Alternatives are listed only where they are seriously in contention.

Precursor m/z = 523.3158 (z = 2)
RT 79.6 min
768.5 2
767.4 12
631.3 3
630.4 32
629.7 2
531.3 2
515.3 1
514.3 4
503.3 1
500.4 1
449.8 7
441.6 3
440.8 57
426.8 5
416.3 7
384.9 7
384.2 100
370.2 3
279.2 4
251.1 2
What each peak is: 279.2 y2 +LF | 416.3 y3 +H | 531.3 b3 +[+229.1629]-TSI | 630.4 b4 +V | 767.4 b5 +H | 384.2 b5²⁺ | 440.8 b6²⁺ +L | 503.3 a3 | 631.3 b4 iso1 | 768.5 b5 iso1
Top candidate: [+229.1629]-TSIVHLF
Confidence: confident, 98%
Formula: C47[13C]4H81N10[15N]O12
Calculated mass: 1044.6171 Da
Precursor error: -0.0 ppm
Intensity explained: 86%
Cleavages seen: 4 of 6
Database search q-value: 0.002
Observed mass: 1044.617 Da
Peptide ends: one end was not made by the enzyme
Stretches of unproven order: T1-I3

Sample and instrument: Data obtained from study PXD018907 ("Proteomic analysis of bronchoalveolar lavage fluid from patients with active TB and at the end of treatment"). The biological material was derived from Homo sapiens. Experimental condition: material: bronchoalveolar lavage fluid supernatant; mixed groups: active TB pretreatment and end of treatment in one TMT set; extract: albumin and IgG depleted, C18 StageTip fractionated peptides; fraction: fraction 7. Proteins were proteolysed with trypsin. Instrument: Orbitrap Fusion Lumos, CID. Fragment tolerance: 0.5 m/z.